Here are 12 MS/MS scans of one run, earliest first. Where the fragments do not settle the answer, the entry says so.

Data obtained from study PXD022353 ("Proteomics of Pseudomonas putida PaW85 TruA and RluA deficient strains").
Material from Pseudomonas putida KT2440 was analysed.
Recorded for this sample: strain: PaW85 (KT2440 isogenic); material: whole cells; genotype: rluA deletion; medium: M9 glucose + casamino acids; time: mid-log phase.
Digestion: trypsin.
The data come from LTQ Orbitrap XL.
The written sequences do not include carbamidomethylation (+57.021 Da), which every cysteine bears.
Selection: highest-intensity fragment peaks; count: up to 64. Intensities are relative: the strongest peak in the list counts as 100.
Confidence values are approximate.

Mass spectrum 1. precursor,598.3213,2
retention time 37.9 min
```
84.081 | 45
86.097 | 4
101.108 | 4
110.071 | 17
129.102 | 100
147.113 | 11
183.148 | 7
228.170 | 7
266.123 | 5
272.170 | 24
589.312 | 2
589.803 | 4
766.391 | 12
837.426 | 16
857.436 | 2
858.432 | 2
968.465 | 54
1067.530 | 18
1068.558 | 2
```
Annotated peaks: y1 +K 147.113 | y8 766.391 | y9 +A 837.426 | y10 +M 968.465 | y11 +V 1067.530 | b2 +KV 228.170 | y1-H2O 129.102 | a1 101.108 | precursor-H2O(2+) 589.312 | precursor-NH3(2+) 589.803 | immonium K-NH3 84.081 | immonium L/I 86.097
Top hit: KVMASASSSSLK [0.90]
Modified residues: none
Formula: C49H90N14O18S

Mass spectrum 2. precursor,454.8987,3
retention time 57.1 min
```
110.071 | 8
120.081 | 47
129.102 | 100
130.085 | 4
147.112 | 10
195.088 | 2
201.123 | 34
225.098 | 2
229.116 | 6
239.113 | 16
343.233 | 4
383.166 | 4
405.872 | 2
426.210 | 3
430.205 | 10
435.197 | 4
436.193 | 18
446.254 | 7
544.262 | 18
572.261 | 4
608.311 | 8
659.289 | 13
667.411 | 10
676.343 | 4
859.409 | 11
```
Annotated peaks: y1 +K 147.112 | y3 +CQ 435.197 | y4 +H 572.261 | y5 +S 659.289 | y7 +SL 859.409 | y7(2+) 430.205 | y9(2+) +DI 544.262 | y10(2+) +K 608.311 | y10(3+) 405.872 | y1-H2O 129.102 | y1-NH3 130.085 | immonium H 110.071 | immonium F 120.081
Top hit: FKDISLSHCQK [0.99]
Modified residues: only the fixed ones
Formula: C59H95N17O18S

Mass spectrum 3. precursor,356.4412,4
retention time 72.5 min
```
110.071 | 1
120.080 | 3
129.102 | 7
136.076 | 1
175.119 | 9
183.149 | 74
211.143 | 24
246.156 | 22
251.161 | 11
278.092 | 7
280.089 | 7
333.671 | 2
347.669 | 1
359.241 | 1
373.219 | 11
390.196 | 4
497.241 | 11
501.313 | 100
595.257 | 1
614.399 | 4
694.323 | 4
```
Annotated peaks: y1 +R 175.119 | y2 +A 246.156 | y3 +L 359.241 | b6 694.323 | b6(2+) 347.669 | b9(2+) +IAD 497.241 | immonium H 110.071
Top hit: VDGREHIADALAR [0.85]
Modified residues: none
Formula: C59H99N21O20

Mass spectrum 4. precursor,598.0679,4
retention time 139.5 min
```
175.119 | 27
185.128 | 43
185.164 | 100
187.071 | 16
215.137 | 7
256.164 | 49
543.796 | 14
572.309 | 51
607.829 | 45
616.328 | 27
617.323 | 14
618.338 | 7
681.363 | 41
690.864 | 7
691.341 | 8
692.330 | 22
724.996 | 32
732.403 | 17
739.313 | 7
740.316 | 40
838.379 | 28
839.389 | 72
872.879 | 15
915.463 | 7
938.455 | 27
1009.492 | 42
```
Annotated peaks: y1 +R 175.119 | y7 732.403 | y11(2+) 543.796 | y12(2+) +G 572.309 | y13(2+) +A 607.829 | b7 681.363 | b9 +SF 915.463
Top hit: SPDKPVGSFLFAGPTGVGKTEAAR [0.90]
Modified residues: none
Formula: C107H169N29O33

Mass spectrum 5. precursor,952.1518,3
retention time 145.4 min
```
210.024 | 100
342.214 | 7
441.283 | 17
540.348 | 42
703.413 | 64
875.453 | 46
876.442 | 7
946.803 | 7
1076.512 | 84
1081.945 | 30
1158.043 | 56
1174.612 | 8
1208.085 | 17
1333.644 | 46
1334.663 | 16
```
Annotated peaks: y8 875.453 | y12 1333.644 | y16(2+) 876.442 | y21(2+) 1158.043 | b4 342.214 | b5 +V 441.283 | b6 +V 540.348 | b7 +Y 703.413 | b12 1174.612 | b21(2+) 1076.512
Top hit: KGGVVVYPTDSAYALGCQIGDKSAIER [0.90]
Modified residues: only the fixed ones
Formula: C124H200N34O41S

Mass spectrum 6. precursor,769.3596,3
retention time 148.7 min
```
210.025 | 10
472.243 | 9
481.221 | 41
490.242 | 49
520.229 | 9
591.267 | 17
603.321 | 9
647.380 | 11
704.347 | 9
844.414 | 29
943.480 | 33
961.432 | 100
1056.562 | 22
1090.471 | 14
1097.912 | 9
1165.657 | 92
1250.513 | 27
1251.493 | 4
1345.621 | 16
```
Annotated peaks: y4 520.229 | y5 +A 591.267 | y6 +L 704.347 | y8 +PC 961.432 | y8(2+) 481.221 | y9 +E 1090.471 | y10 +C 1250.513 | b7 844.414 | b8 +V 943.480 | b8(2+) 472.243 | b9 +L 1056.562 | b11 +CE 1345.621
Top hit: TRESLEQVLCEPCLACQGR [0.45]; alternatively TRESLEQVLCEPCIACQGR [0.45]

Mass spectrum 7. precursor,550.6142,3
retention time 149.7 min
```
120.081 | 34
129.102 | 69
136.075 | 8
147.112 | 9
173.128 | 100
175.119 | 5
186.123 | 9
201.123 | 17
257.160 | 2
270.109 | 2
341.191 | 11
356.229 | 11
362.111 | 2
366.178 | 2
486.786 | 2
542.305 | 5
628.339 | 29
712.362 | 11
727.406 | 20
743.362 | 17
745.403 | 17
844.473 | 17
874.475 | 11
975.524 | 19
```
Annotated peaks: y1 +K 147.112 | y3 +HG 341.191 | y6 +SSL 628.339 | y7 +V 727.406 | y8 +F 874.475 | y9 +T 975.524 | b2 +SL 201.123 | y1-H2O 129.102 | y2-H2O 186.123 | b14-H2O(2+) 743.362 | a2 173.128 | int(NSC) 362.111 | immonium F 120.081
Top hit: SLNSCLTFVSSLHGK [0.99]
Modified residues: only the fixed ones
Formula: C71H116N20O23S

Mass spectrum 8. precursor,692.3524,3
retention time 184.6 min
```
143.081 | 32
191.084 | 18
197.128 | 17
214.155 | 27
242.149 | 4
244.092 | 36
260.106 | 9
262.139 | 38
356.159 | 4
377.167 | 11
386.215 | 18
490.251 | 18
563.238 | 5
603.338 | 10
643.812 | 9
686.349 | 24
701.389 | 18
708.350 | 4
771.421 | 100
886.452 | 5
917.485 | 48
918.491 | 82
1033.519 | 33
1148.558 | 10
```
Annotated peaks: y2 +DK 262.139 | y3 +D 377.167 | y4 +L 490.251 | y5 +L 603.338 | y7 +PA 771.421 | y7(2+) 386.215 | y8 +D 886.452 | y9 +F 1033.519 | b2 +QL 242.149 | b11-H2O(2+) 643.812 | a2 214.155 | precursor-H2O(3+) 686.349 | int(MQ) 260.106
Top hit: QLMQQLGKDFDPALLDDK [0.99]
Modified residues: none
Formula: C91H147N23O30S

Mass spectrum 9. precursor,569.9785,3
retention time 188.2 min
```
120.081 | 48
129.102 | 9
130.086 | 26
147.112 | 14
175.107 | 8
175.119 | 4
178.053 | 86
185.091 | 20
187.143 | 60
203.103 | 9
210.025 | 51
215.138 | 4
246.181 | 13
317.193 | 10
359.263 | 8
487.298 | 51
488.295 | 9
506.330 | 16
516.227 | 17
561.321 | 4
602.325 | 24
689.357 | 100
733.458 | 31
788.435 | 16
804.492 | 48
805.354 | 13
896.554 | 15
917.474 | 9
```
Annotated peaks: y1 +K 147.112 | y2 +V 246.181 | y3 +I 359.263 | y4 +F 506.330 | y6 +NL 733.458 | y7 +A 804.492 | b2 +TT 203.103 | b8 805.354 | y1-H2O 129.102 | y1-NH3 130.086 | y11-NH3(2+) 602.325 | b2-H2O 185.091 | a2 175.107 | int(PTTTD) 516.227 | immonium F 120.081
Top hit: TTSPTTTDVANLFIVK [0.99]
Modified residues: none
Formula: C76H126N18O26

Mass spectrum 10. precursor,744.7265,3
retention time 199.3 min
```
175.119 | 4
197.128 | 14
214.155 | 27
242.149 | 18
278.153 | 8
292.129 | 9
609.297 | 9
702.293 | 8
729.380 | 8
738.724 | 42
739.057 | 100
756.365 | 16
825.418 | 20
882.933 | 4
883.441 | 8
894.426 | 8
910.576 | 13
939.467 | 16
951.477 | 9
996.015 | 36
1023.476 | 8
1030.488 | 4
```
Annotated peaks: y2 +MK 278.153 | y9 1023.476 | y14(2+) 825.418 | y15(2+) +D 882.933 | y16(2+) +I 939.467 | y17(2+) +L 996.015 | b2 +QL 242.149 | b8-NH3 951.477 | a2 214.155 | precursor-H2O(3+) 738.724 | precursor-NH3(3+) 739.057 | y15(2+) iso1 883.441
Top hit: QLLIDNRDKLEAMTEALMK [0.90]
Modified residues: none
Formula: C95H166N26O31S2

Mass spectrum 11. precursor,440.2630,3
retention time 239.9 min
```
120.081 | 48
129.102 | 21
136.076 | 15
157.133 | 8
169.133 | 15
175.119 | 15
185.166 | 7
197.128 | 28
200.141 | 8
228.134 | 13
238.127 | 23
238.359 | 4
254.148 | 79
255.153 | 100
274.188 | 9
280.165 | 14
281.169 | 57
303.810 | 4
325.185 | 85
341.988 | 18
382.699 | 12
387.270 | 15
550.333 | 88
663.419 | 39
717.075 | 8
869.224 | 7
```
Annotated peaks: y1 +R 175.119 | y2 +V 274.188 | y3 +L 387.270 | y4 +Y 550.333 | y5 +I 663.419 | b2 +NI 228.134 | a2 200.141 | immonium Y 136.076
Top hit: NISELVIYLVR [0.99]
Modified residues: none
Formula: C61H103N15O17

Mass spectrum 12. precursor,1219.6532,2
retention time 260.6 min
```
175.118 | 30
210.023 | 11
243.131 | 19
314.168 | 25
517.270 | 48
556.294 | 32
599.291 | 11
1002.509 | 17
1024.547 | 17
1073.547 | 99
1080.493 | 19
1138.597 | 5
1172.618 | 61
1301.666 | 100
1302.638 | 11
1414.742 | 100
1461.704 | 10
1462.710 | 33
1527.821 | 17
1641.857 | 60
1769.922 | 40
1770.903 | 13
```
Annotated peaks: y1 +R 175.118 | y5 517.270 | y10 1002.509 | y11 +A 1073.547 | y12 +V 1172.618 | y13 +E 1301.666 | y14 +L 1414.742 | y15 +L 1527.821 | y16 +N 1641.857 | y17 +Q 1769.922 | b2 +IE 243.131 | b3 +A 314.168 | b5 +LE 556.294 | b9 1024.547
Top hit: IEALELQNLLEVAEATAIAAEAR [0.99]
Modified residues: none
Formula: C106H180N28O37